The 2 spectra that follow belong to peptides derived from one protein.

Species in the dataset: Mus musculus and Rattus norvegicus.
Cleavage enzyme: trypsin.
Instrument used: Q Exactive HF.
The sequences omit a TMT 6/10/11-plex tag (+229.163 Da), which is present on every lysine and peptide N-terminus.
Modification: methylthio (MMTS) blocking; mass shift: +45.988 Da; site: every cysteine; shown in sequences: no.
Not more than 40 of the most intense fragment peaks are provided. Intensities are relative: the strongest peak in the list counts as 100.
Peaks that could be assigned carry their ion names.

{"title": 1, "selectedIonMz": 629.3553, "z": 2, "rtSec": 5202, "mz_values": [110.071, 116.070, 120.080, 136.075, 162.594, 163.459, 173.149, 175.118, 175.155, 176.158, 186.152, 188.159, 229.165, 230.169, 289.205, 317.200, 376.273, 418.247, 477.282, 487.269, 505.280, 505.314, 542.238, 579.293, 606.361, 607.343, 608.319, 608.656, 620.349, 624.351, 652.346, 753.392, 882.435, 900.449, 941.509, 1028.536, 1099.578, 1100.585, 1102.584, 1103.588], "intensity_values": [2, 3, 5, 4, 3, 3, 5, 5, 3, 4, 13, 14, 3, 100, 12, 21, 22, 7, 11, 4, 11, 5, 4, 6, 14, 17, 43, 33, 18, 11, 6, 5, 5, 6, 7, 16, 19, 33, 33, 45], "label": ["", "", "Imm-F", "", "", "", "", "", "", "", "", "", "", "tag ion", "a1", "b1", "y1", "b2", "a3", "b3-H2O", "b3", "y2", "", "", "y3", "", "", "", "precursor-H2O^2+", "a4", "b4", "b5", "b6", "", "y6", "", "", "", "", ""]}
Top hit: STSFTEK [99%]

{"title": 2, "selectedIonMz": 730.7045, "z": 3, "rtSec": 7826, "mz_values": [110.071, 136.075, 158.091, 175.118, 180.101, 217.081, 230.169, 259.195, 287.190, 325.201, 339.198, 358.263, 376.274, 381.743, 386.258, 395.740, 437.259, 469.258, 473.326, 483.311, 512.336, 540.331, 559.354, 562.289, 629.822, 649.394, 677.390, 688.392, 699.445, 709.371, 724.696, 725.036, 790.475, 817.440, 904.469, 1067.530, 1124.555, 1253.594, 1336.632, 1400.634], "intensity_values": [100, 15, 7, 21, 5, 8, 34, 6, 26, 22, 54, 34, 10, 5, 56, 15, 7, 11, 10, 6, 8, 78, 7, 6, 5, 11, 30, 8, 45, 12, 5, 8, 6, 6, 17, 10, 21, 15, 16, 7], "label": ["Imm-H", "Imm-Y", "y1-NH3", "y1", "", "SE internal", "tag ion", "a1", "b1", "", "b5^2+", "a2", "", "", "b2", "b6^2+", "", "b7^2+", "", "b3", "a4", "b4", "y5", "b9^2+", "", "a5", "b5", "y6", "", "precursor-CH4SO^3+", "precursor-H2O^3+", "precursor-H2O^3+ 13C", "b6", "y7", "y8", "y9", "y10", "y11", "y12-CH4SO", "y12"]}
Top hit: GVPGHIM[Oxidation]EGYSEEASLLR [99%]

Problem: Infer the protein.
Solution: Synaptopodin (Synpo, Q9Z327, Rattus norvegicus).

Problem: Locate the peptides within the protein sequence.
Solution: STSFTEK (132-138), GVPGHIMEGYSEEASLLR (234-251).

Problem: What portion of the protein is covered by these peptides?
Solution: A total of 25 of 931 residues (3%).